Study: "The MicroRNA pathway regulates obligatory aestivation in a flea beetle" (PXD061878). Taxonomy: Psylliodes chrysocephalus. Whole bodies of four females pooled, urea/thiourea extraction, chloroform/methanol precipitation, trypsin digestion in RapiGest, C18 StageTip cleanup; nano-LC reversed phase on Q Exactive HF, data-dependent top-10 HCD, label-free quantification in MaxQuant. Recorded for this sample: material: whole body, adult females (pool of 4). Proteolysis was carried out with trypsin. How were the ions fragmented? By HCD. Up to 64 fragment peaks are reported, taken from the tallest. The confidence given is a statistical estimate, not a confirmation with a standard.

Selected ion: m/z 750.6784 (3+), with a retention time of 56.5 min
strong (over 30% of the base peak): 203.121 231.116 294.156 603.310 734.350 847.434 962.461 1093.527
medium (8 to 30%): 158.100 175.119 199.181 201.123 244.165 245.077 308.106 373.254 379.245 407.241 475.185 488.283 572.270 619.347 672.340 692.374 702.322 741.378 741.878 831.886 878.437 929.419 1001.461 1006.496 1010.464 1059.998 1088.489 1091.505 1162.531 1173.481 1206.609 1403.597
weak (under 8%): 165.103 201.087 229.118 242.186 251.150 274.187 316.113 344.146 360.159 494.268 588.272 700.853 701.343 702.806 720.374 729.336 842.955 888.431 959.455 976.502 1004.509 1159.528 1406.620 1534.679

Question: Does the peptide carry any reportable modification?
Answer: Yes, record deamidation on Q11.

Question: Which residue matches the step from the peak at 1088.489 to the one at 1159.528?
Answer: The distance between the peaks is 71.039, which fits the residue mass of alanine (A), 71.037.

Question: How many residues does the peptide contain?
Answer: The peptide is 19 residues long.

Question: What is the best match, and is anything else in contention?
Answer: MVEDLKQDEAQ(+0.98)DLMDDVVR - 99%

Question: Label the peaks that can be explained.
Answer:
y(1) 175.119
y(2) 274.187
y(3) 373.254
y(4) 488.283
y(5) 603.310
y(6) 734.350
y(7) 847.434
y(8) 962.461
y(9) 1091.505
y(10) 1162.531
y(12) 1406.620
y(13) 1534.679
y(14)²⁺ 831.886
y(15)²⁺ 888.431
y(17)²⁺ 1010.464
y(18)²⁺ 1059.998
b(2) 231.116
b(3) 360.159
b(4) 475.185
b(5) 588.272
b(8) 959.455
b(9) 1088.489
b(10) 1159.528
b(12) 1403.597
y(17)-H2O²⁺ 1001.461
a(2) 203.121
EA internal 201.087
VE-CO internal 201.123
VE internal 229.118
LK internal 242.186
ED internal 245.077
DEA internal 316.113
VED internal 344.146

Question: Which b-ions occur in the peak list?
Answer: b2, b3, b4, b5, b8, b9, b10 and b12.

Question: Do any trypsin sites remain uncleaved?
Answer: n = 1; after K6.

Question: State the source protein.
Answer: Uncharacterized protein (PSYICH_LOCUS1702, A0A9P0CBI3), residues 151 to 169.

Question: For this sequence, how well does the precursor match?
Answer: That is an error of -2.6 ppm, since the calculated m/z is 750.6803.